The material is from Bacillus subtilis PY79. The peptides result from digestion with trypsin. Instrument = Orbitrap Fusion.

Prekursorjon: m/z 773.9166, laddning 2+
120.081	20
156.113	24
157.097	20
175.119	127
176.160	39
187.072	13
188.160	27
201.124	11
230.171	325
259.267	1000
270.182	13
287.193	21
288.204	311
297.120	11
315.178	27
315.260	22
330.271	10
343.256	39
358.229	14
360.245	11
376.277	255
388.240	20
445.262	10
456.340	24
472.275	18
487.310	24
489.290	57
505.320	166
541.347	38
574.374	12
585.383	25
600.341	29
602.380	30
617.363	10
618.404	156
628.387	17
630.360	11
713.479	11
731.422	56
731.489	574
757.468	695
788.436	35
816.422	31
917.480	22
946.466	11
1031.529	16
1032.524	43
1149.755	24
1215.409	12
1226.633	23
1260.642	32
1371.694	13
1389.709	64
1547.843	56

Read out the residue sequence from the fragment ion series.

Charge 2+ and m/z 773.9166 put the neutral mass of the precursor at 1545.819 Da.

y ions: C-terminus first, starting mass water plus a proton (19.018):
y1 175.119: +156.101 = R
y2 288.204: +113.085 = L/I
y? 630.360: +342.156 = a gap, left open
y? 816.422: +186.062 = a gap that may be W, or A + D, or E + G (this step gives no order)
y? 1260.642: +444.220 = a gap, left open
Intact peptide (MH+) less the final y ion: 286.18 = G with the terminal +229.16

In the b series, reading runs from the N-terminus and begins at a proton (1.007):
b1 287.193: +286.186 = G with the terminal +229.16
b2 388.240: +101.047 = T
b3 489.290: +101.050 = T
b4 602.380: +113.090 = L/I
b5 731.422: +129.042 = E
b6 788.436: +57.014 = G
b7 917.480: +129.044 = E
b8 1031.529: +114.049 = N

Given the precursor mass, the b ion at 1031.529 and the y ion at 288.204 break bonds that are 228.10 apart: a gap that may be D + L/I, or E + V, or M + P, or N + N (this step gives no order)

So far the sequence reads [+229.1629]-GTTLEGEN[gap 228.10]LR, with masses in place of the unread parts. L is written for L/I.

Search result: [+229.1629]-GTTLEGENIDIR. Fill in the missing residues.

228.10: ID, 228.111 by calculation
Its calculated mass is 1545.820 Da, and the precursor gives 1545.819.

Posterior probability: 99%
Peak identities:
y1 +R 175.119
y2 +I 288.204
y5 +NID 630.360
y7 +GE 816.422
y11 1260.642
b1 +[+229.1629]-G 287.193
b2 +T 388.240
b3 +T 489.290
b4 +L 602.380
b5 +E 731.422
b6 +G 788.436
b7 +E 917.480
b8 +N 1031.529
a2 360.245
a4 574.374
tag ion 230.171